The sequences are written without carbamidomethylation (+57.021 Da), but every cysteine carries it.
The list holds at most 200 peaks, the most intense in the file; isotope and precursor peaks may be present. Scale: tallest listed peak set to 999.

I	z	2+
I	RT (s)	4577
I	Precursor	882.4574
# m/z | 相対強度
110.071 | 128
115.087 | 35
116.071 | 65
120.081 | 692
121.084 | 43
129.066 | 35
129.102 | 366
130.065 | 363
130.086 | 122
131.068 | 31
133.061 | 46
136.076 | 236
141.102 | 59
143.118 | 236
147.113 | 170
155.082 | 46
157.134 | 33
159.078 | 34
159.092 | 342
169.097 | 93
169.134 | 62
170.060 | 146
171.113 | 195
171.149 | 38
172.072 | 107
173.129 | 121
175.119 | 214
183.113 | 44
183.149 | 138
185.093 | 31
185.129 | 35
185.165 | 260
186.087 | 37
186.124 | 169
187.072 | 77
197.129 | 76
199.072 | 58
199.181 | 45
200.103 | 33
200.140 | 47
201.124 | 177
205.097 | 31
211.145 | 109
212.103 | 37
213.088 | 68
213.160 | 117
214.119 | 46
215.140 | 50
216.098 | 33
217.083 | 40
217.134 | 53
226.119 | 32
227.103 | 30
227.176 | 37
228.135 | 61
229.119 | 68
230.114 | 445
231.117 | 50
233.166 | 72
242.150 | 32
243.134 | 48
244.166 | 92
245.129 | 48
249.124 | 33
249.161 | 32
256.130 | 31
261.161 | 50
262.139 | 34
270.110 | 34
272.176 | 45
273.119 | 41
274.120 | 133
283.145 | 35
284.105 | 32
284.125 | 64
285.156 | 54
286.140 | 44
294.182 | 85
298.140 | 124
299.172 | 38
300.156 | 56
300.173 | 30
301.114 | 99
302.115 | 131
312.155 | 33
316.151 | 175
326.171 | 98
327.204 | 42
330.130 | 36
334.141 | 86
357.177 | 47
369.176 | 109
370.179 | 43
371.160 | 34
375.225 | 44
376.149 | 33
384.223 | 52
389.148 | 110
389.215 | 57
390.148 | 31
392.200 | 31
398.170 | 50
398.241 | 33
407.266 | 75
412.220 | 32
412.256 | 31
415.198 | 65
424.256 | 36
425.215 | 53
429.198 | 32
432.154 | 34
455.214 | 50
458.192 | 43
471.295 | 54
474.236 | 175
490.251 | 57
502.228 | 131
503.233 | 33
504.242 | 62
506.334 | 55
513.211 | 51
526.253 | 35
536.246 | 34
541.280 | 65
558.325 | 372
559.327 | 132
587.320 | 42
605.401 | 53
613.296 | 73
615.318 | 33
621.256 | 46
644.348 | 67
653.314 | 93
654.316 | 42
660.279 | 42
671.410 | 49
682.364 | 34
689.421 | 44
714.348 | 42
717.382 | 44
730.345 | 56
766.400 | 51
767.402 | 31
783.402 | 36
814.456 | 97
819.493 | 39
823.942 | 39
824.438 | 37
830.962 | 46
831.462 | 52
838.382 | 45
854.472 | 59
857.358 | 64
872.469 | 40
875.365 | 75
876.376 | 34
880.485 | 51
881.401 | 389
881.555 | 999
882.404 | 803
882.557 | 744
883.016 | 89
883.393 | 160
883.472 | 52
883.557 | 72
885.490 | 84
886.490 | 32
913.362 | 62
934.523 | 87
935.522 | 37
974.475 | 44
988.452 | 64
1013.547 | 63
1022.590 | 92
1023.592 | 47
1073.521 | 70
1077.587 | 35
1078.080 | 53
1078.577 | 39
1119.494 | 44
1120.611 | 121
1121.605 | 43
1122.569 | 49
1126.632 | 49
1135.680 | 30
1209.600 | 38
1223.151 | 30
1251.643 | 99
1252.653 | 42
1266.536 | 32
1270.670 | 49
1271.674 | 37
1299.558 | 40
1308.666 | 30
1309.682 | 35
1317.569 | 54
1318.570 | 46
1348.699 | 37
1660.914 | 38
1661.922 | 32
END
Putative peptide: LVNGEMWDDVVVLFK - 0.99
Theoretical neutral mass: 1762.8964 Da | Error: +2.2 ppm | Measured neutral mass: 1762.900 Da | Order taken from the database: L1-V2, D9-V10
Fragment annotation: y1 at 147.113 | y2 at 294.182 | y3 at 407.266 | y4 at 506.334 | y5 at 605.401 | y7 at 819.493 | y8 at 934.523 | y9 at 1120.611 | y10 at 1251.643 | b2 at 213.160 | b3 at 327.204 | b4 at 384.223 | y1-18 at 129.102 | y1-17 at 130.086 | a2 at 185.165 | internal-NGE at 301.114 | internal-DDV at 330.130 | internal-DDVV at 429.198 | internal-NGEM at 432.154 | immonium F at 120.081 | immonium W at 159.092 | immonium F isotope at 121.084 | y8 isotope at 935.522 | y9 isotope at 1121.605 | y10 isotope at 1252.653

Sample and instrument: Digest: trypsin. Fragmentation: HCD; instrument: Orbitrap Exploris 480.